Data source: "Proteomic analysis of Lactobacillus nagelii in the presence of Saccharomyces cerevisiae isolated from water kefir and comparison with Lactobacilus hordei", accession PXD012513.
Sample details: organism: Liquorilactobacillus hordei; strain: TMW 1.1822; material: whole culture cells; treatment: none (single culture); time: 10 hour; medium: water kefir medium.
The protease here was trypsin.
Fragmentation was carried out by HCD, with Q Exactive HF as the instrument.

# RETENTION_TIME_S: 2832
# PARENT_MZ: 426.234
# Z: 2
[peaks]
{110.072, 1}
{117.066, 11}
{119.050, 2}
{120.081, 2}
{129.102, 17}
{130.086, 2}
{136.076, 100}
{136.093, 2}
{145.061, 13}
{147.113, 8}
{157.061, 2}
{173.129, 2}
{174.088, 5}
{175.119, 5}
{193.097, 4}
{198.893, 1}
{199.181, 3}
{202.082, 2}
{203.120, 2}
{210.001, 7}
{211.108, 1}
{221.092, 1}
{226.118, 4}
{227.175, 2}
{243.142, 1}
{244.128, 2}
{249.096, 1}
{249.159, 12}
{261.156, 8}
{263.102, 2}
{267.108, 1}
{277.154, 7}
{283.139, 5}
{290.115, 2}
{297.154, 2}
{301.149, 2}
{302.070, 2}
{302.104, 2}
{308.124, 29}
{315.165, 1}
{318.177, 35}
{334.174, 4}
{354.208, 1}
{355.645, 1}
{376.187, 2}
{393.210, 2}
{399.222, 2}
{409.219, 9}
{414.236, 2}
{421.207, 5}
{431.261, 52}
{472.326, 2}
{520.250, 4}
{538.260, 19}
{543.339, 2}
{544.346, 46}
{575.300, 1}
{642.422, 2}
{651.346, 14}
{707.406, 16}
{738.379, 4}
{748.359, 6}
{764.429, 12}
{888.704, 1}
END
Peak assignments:
a2: 117.066
y1-H2O: 129.102
y1-NH3: 130.086
imm(Y): 136.076
b2: 145.061
y1: 147.113
int GY-CO: 193.097
int LL-CO: 199.181
int GY: 221.092
int LL: 227.175
y2-NH3: 244.128
int YL-CO: 249.159
y2: 261.156
int YL: 277.154
b3-H2O: 290.115
y3-NH3: 301.149
b3: 308.124
y3: 318.177
int GYL: 334.174
y6++: 354.208
a4: 393.210
y4-NH3: 414.236
b4: 421.207
y4: 431.261
y5: 544.346
y6: 707.406
y7: 764.429
Top candidate: SGYLLGNK, confident
Modifications: none; Elemental formula: C38H62N10O12; Intensity explained: 76%; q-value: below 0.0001; Protein match: D-alanine--D-alanine ligase (ddl, A0A3Q8C9A4); Protein positions: 48-55; Protein's organism: Liquorilactobacillus hordei; Order not shown by the fragments: none
Probable second peptide in the scan: NSLESFR, charge 2, m/z 426.71; its peaks: y1 175.119, b2 202.082, b3 315.165, y3 409.219, y4 538.260, y5 651.346, y6 738.379